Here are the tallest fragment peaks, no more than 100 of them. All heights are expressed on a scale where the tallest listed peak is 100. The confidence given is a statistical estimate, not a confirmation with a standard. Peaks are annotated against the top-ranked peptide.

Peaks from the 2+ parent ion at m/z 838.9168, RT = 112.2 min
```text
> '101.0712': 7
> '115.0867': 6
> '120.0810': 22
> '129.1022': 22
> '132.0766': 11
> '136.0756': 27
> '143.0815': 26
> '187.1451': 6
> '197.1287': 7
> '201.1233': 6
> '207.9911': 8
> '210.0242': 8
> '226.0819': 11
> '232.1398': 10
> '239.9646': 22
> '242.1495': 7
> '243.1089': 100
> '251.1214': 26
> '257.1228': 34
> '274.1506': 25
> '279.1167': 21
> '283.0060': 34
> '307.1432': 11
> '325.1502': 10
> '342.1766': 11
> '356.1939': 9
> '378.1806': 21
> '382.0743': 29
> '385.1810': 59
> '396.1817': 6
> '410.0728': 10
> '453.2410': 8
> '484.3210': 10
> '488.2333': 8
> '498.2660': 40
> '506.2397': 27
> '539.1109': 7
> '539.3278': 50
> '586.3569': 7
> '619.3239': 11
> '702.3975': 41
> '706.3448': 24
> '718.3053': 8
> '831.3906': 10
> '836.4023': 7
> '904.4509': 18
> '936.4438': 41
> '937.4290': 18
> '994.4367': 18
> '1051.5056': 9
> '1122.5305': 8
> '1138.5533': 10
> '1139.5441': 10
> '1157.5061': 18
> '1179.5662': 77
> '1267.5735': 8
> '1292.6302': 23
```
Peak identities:
1179.5662: y11
385.1810: b3
936.4438: y8
498.2660: b4
257.1228: b2
506.2397: y4
143.0815: b1
706.3448: y6
1292.6302: y12
129.1022: y1-H2O
378.1806: y3
619.3239: y5
307.1432: y2
356.1939: internal NQI
1122.5305: y10
101.0712: imm Q
115.0867: a1
Ranked matches:
1) [Carbamyl]-VNQIGSVTESLQAC[Carbamidomethyl]K (prob. 60%)
2) [Carbamyl]-VNQIGSVTESIQAC[Carbamidomethyl]K (prob. 30%)
Leucine and isoleucine cannot be told apart here.
Measured neutral mass: 1675.819 Da

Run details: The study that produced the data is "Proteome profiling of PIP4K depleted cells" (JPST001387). Origin (species): Homo sapiens. Sample conditions: strain: U2OS; material: cells. Peptides were produced with trypsin as the protease. Acquired on Q Exactive.